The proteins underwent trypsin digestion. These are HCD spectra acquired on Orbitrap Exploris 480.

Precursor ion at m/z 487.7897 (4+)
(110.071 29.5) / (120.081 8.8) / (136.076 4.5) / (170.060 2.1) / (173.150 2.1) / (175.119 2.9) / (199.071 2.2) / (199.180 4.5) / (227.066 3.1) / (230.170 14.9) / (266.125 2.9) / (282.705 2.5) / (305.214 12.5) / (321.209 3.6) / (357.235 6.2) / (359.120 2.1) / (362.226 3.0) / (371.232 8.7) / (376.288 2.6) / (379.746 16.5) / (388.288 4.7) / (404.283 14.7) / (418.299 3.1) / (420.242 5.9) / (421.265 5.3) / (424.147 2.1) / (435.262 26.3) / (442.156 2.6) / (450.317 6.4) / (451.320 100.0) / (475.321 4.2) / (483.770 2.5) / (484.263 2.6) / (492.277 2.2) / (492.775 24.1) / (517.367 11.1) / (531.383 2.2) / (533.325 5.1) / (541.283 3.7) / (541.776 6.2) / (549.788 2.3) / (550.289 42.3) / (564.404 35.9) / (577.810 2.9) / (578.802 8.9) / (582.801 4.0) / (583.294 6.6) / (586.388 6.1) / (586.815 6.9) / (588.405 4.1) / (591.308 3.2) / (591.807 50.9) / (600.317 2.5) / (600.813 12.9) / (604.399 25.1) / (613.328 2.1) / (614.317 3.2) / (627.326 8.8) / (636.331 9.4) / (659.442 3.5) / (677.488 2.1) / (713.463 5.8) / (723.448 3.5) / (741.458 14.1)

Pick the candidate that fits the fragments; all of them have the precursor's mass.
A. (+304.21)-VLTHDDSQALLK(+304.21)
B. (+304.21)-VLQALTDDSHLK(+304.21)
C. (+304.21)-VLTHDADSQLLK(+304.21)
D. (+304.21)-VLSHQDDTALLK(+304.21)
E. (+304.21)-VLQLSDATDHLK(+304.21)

Selected: D, (+304.21)-VLSHQDDTALLK(+304.21). The b and y ion matches total 8 for A, 5 for B, 7 for C, 14 for D and 5 for E.

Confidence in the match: 0.99
Explained peaks: y1 +K(+304.21) = 451.320, y2 +L = 564.404, y2 2+ = 282.705, y3 +L = 677.488, b1 +(+304.21)-V = 404.283, b2 +L = 517.367, b3 +S = 604.399, b4 +H = 741.458, b4 2+ = 371.232, b5 2+ +Q = 435.262, b6 2+ +D = 492.775, b7 2+ +D = 550.289, b8 2+ +T = 600.813, b9 2+ +A = 636.331, b3-H2O = 586.388, b4-H2O = 723.448, b4-H2O 2+ = 362.226, b6-H2O 2+ = 483.770, b6-NH3 2+ = 484.263, b7-H2O 2+ = 541.283, b7-NH3 2+ = 541.776, b8-H2O 2+ = 591.807, b9-H2O 2+ = 627.326, a1 = 376.288, a4 = 713.463, int HQ = 266.125, int QDD = 359.120, H immonium = 110.071, whole tag = 305.214